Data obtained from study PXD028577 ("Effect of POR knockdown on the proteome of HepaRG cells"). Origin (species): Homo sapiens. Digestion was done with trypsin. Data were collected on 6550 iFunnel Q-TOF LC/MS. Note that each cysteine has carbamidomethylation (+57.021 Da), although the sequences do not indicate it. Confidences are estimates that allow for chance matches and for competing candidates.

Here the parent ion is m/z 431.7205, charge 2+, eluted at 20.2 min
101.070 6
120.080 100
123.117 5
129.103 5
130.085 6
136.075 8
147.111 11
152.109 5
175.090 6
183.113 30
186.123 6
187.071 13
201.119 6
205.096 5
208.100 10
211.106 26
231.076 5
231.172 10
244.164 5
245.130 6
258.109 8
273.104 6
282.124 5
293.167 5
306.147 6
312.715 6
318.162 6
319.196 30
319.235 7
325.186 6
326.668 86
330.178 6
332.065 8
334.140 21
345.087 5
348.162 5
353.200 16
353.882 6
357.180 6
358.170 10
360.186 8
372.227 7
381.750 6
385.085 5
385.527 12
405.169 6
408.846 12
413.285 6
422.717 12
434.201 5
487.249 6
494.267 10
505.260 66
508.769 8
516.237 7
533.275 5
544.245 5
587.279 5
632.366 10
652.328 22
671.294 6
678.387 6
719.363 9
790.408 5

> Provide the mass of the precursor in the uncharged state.
861.426 Da; that is (m/z − 1.00728) times 2.

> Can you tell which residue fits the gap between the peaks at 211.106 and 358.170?
Gap: 147.064 | Match: phenylalanine (F) | Residue mass: 147.068

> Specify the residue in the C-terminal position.
That is lysine (K).

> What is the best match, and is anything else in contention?
1) (-17.03)-QVFGEATK: 95%

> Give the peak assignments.
ion	m/z
immonium Q	101.070
immonium F	120.080
y1-H2O+	129.103
y1-NH3+	130.085
y1+	147.111
a2+	183.113
internal-GE	187.071
internal-FG	205.096
b2+	211.106
internal-GEA	258.109
y3+	319.196
y6++	326.668
a3+	330.178
internal-FGE	334.140
b3+	358.170
p-H2O++	422.717
y5-H2O+	487.249
y5+	505.260
b5+	544.245
y6+	652.328

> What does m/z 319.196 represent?
Identity of m/z 319.196: y3+ - the last 3 residues (ATK), charge 1+.

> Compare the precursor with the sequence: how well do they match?
Expected m/z 431.7189; deviation +3.7 ppm.

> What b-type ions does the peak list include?
b2, b3 and b5.